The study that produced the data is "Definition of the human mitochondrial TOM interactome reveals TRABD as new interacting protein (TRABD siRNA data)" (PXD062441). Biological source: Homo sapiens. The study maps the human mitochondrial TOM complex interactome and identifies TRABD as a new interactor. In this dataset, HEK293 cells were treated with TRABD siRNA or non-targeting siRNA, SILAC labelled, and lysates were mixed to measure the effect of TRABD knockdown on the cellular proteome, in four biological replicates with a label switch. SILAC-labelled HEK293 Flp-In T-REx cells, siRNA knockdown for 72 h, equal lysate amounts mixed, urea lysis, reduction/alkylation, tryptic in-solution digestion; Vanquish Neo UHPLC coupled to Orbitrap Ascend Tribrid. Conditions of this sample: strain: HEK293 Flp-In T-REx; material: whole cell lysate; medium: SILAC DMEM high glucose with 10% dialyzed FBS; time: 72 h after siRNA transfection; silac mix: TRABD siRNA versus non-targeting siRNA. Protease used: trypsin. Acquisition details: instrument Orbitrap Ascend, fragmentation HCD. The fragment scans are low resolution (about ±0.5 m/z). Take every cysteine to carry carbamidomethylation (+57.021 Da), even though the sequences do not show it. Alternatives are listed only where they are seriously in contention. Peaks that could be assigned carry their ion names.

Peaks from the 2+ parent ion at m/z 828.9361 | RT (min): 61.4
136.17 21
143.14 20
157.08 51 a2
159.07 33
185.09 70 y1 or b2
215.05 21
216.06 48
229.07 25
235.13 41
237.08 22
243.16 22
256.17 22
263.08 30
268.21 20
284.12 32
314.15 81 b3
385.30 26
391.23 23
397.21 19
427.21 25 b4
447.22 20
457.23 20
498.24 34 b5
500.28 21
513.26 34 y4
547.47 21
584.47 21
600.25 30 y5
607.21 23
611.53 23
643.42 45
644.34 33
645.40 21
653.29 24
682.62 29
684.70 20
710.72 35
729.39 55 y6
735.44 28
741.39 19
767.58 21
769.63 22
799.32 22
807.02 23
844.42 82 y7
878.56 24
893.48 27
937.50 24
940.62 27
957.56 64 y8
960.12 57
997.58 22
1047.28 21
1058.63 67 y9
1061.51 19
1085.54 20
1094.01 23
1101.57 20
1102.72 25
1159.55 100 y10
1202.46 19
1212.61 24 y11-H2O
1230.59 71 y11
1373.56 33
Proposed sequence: AIELATTLDESLTNR[Label:13C(6)15N(4)] - firm, 99%
Chemical formula: C63[13C]6H119N15[15N]4O27; Theoretical neutral mass: 1655.8605 Da; Share of listed intensity explained: 38%; Bond coverage: 9 of 14; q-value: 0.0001; Precursor neutral mass: 1655.858 Da